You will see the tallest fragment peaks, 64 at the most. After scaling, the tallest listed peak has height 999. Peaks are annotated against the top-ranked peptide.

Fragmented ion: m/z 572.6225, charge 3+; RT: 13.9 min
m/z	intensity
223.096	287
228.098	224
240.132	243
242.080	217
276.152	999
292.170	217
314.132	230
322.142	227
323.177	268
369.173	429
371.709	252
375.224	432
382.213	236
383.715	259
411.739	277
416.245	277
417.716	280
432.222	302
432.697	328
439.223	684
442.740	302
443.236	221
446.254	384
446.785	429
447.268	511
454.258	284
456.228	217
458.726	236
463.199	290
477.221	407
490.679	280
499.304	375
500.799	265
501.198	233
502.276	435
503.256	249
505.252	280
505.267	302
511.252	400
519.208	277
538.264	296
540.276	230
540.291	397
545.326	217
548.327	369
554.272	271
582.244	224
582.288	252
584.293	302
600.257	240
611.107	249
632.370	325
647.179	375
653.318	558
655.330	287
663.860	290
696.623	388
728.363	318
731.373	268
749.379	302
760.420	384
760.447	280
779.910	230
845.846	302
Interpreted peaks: 276.152: y2+, 375.224: y3+, 446.254: y4+, 545.326: y5+, 632.370: y6+, 760.420: y7+, 369.173: b4+, 511.252: b6+, 582.288: b7+, 653.318: b8+, 371.709: y7-H2O++, 749.379: y16-H2O++, 240.132: int APA
Assignment: AEAPAAAASSEQSVAVKE
Certainty: very high
Elemental formula: C71H118N20O29 | Calculated mass: 1714.8374 Da | Error: +4.8 ppm | Share of listed intensity explained: 25% | Backbone bonds with an ion: 10 of 17 | From protein: Brain acid soluble protein 1 (Basp1, Q91XV3) | Location: 209-226 | Organism: Mus musculus | Precursor neutral mass: 1714.846 Da

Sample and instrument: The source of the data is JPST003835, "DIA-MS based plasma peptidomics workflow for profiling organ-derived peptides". Sample source (organism): Mus musculus. Undigested sample; no protease applied. The experiment used timsTOF HT as its mass spectrometer.